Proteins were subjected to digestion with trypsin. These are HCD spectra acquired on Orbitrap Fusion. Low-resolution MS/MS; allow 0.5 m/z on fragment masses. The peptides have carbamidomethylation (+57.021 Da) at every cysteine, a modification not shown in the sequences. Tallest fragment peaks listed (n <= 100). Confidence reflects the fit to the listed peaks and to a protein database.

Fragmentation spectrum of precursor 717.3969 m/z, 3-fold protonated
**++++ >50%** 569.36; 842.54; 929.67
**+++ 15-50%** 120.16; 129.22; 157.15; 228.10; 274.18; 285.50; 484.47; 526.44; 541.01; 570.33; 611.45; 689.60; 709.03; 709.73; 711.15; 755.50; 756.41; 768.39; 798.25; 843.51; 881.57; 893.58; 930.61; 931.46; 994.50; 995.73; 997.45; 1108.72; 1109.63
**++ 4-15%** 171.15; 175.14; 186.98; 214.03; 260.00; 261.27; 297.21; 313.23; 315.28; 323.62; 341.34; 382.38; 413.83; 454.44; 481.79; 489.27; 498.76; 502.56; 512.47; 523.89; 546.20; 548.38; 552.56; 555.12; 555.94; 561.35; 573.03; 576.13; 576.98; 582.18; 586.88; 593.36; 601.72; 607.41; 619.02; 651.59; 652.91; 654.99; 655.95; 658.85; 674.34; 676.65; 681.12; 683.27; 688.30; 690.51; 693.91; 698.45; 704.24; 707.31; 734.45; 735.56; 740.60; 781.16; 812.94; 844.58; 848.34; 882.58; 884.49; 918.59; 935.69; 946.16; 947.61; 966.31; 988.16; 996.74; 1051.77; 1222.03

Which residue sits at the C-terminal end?
Arginine (R)

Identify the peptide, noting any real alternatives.
FLANHAGGILGGISSGEPVVVR
Probability correct: 0.99

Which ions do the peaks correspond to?
y5 = 569.36, y9 = 929.67, y8 = 842.54, b12 = 1108.72, y9 isotope = 930.61, y7 = 755.50, y8 isotope = 843.51, b10 = 994.50, y5 isotope = 570.33, b12 isotope = 1109.63, b13^2 = 611.45, y2 = 274.18, b9 = 881.57, b8 = 768.39, Imm-F = 120.16, b11^2 = 526.44, y1-18 = 157.15, y1 = 175.14, b9 isotope = 882.58, b14^2 = 654.99, y6 or b15^2 = 698.45, b2 = 261.27, b12^2 = 555.12

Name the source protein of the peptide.
Chorismate synthase (aroC, A9W6U7), residues 279 to 300.